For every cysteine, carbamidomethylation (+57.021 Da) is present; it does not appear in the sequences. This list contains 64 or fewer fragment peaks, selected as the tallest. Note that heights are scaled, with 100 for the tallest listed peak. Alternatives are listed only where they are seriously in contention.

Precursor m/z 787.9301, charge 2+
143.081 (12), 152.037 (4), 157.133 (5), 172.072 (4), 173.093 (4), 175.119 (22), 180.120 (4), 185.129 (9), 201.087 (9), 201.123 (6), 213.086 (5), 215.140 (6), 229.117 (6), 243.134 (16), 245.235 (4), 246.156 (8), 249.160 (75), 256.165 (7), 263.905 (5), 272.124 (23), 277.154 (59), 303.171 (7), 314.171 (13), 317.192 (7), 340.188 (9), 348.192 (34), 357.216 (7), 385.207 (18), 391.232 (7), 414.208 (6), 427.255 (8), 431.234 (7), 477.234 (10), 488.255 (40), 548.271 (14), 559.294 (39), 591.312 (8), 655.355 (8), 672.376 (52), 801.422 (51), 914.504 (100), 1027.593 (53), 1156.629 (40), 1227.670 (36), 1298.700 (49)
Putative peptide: YLAAEILELAGNAAR [0.99]
Mods: none
Chemical formula: C70H115N19O22
Monoisotopic mass: 1573.8464 Da
Intensity explained: 91%
Protein: Histone H2A (MMYC01_207310, A0A175VTM6)
Protein positions: 60-74
Termini: one end was not made by the enzyme
Residues whose order the peaks leave open: Y1-L2
Labelled peaks:
143.081,int. AA
157.133,int. LA-CO
172.072,int. GN
173.093,int. AE-CO
175.119,y1
185.129,int. LA
201.087,int. AE
215.140,int. EI-CO
243.134,int. EI
246.156,y2
249.160,a2
256.165,int. LAA
272.124,int. AAE
277.154,b2
314.171,int. AEI
317.192,y3
348.192,b3
385.207,int. LAAE
414.208,y4-NH3
427.255,int. AEIL
431.234,y4
488.255,y5
548.271,b5
559.294,y6
655.355,y7-NH3
672.376,y7
801.422,y8
914.504,y9
1027.593,y10
1156.629,y11
1227.670,y12
1298.700,y13

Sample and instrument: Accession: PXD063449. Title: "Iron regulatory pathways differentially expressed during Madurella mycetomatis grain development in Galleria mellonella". The sample was prepared from Madurella mycetomatis. Enzyme used for proteolysis: trypsin. Acquisition details: instrument Q Exactive, fragmentation HCD.